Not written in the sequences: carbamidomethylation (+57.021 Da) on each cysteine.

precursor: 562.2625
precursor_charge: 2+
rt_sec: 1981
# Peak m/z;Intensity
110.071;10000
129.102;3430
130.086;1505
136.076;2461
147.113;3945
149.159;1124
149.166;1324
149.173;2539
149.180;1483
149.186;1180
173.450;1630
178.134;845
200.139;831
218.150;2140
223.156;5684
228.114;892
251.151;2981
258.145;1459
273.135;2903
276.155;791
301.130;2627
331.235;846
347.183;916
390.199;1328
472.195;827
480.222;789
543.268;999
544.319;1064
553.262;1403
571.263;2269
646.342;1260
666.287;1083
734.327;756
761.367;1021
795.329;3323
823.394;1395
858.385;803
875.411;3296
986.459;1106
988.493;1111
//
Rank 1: HYGNVYNEK
Probability: 0.99
PTMs: none
Molecular formula: C50H70N14O16
Precursor error: +0.9 ppm
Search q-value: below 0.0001
Species: Fusobacterium nucleatum
Observed mass: 1122.510 Da
Ions assigned:
immonium H: 110.071
y1-H2O: 129.102
y1-NH3: 130.086
immonium Y: 136.076
y1: 147.113
y2-H2O: 258.145
a2: 273.135
y2: 276.155
b2: 301.130
y3: 390.199
b4: 472.195
a5: 543.268
y4: 553.262
b5: 571.263
b6: 734.327
y7: 823.394
y8: 986.459

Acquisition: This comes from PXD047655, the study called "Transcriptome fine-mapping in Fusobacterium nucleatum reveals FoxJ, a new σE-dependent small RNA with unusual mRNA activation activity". The origin of the sample is Fusobacterium nucleatum subsp. nucleatum ATCC 23726. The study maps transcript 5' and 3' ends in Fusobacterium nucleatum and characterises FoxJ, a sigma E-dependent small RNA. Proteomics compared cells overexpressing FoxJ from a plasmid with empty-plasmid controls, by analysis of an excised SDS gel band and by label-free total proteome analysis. The sample was digested using trypsin. The instrument in this experiment was Orbitrap Fusion; ions were fragmented by HCD.